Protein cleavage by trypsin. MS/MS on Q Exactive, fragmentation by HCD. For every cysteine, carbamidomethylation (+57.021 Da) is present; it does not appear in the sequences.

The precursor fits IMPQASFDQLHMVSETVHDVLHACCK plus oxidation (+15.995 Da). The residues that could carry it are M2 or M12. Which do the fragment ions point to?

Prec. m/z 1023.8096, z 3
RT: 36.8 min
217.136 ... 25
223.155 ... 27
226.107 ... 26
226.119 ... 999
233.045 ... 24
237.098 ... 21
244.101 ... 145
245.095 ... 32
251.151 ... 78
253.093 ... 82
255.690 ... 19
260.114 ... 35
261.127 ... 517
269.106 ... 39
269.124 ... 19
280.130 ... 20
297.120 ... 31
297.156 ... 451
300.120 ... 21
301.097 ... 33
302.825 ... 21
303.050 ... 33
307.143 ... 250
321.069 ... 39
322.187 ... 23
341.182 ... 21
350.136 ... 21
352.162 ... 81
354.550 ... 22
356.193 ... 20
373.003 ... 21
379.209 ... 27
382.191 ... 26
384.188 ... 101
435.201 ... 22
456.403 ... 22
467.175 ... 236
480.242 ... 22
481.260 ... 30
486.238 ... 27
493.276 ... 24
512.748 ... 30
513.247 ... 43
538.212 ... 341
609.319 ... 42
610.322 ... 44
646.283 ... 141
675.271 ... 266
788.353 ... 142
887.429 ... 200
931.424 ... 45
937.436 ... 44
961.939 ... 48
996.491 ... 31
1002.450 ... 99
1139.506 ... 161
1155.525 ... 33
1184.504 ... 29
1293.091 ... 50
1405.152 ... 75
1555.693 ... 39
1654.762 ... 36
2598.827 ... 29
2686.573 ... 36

It is on M2, making the peptide IM[Oxidation]PQASFDQLHMVSETVHDVLHACCK. For b2 at 261.127, y16++ at 961.939 and y24++ at 1405.152, M2 gives a match and placement on M12 gives none.

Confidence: very high
Fragment annotation: 226.119 = PQ internal, 261.127 = b2, 297.156 = PQA internal, 538.212 = y4, 675.271 = y5, 307.143 = y2, 467.175 = y3, 887.429 = y7, 1139.506 = y9, 788.353 = y6, 646.283 = PQASFD internal, 384.188 = PQAS internal, 1002.450 = y8, 253.093 = HD internal, 352.162 = VHD internal, 251.151 = LH internal, 1405.152 = y24++, 961.939 = y16++, 269.106 = HM internal, 321.069 = CC internal, 1555.693 = y13, 1654.762 = y14, 245.095 = M[Oxidation]P internal, 481.260 = LHMV internal, 486.238 = b4, 223.155 = LH-CO internal, 379.209 = QLH internal, 382.191 = LHM internal, 493.276 = b5-CH4SO, 322.187 = LHA internal, 350.136 = SFD internal